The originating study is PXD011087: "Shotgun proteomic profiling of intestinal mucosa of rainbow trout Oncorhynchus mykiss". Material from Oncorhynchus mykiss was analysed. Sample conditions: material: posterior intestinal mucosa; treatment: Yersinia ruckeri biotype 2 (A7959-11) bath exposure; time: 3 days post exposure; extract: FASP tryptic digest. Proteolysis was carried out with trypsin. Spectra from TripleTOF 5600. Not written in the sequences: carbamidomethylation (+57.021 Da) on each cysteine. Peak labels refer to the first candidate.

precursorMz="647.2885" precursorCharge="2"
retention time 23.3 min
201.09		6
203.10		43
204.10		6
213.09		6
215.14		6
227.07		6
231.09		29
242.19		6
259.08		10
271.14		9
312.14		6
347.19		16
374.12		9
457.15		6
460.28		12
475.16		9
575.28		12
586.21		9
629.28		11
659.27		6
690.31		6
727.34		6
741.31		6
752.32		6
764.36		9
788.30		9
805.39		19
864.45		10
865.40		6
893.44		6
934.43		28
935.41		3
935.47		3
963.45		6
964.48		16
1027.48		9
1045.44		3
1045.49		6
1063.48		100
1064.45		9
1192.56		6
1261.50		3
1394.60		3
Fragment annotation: [(1063.48, "y9"), (203.10, "a2"), (934.43, "y8"), (805.39, "y7"), (347.19, "y3"), (374.12, "internal EED"), (213.09, "b2-H2O")]
Shortlist:
#1 TEEEDTEIAEK, 0.99
Theoretical neutral mass: 1292.5620 Da; Share of listed intensity explained: 44%; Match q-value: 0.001; From protein: Oxygen-dependent coproporphyrinogen-III oxidase, mitochondrial (cpox, A0A8C7PAM8); Residues: 113-123; Taxon: Oncorhynchus mykiss; Neutral mass: 1292.562 Da